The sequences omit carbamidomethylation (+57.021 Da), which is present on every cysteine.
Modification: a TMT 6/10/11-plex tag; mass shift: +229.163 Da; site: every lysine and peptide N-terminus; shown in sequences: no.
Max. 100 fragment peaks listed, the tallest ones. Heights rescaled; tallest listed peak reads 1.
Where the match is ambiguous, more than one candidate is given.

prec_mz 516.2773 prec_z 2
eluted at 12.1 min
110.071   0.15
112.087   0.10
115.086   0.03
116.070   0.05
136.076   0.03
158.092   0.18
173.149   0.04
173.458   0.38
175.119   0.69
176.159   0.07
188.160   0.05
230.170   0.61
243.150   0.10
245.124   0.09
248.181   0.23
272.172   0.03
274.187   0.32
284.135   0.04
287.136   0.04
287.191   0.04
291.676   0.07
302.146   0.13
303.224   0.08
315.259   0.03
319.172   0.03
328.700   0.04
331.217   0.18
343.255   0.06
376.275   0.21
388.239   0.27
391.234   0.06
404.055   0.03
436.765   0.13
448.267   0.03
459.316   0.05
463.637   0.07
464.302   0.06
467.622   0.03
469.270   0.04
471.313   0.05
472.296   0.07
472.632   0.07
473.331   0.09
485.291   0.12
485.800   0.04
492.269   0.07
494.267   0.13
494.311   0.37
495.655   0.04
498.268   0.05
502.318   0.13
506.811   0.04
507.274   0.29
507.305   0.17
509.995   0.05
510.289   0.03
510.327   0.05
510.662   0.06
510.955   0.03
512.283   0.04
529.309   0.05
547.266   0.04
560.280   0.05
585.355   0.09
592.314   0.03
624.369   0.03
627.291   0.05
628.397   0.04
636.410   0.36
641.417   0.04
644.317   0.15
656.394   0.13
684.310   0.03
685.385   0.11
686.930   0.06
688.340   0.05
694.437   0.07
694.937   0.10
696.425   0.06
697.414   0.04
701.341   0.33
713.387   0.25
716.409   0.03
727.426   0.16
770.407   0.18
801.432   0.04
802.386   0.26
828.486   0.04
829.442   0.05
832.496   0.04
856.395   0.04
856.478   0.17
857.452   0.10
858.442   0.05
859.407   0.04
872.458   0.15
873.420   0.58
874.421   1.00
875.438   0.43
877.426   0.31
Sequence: TGPPMGSR, 0.99
Monoisotopic mass: 1030.5433 Da; Explained intensity: 30%; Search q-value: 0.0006; Species: Homo sapiens; Measured neutral mass: 1030.540 Da
Fragment assignments: 175.119 y(1) | 230.170 whole tag | 701.341 y(7) | 507.274 p-H2O²⁺ | 388.239 b(2) | 713.387 b(5) | 158.092 y(1)-NH3 | 770.407 b(6) | 331.217 b(1) | 644.317 y(6) | 302.146 y(3)-NH3 | 485.291 b(3) | 112.087 immonium R-NH3 | 245.124 y(2)-NH3 | 303.224 a(1) | 627.291 y(6)-NH3 | 547.266 y(5) | 684.310 y(7)-NH3 | 319.172 y(3)

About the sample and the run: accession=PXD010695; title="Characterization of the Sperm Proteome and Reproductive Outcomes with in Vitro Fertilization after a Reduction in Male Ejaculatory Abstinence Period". The sample under study is from Homo sapiens. Proteins were cut into peptides with trypsin. Fragment spectra were generated by HCD and measured on Orbitrap Fusion.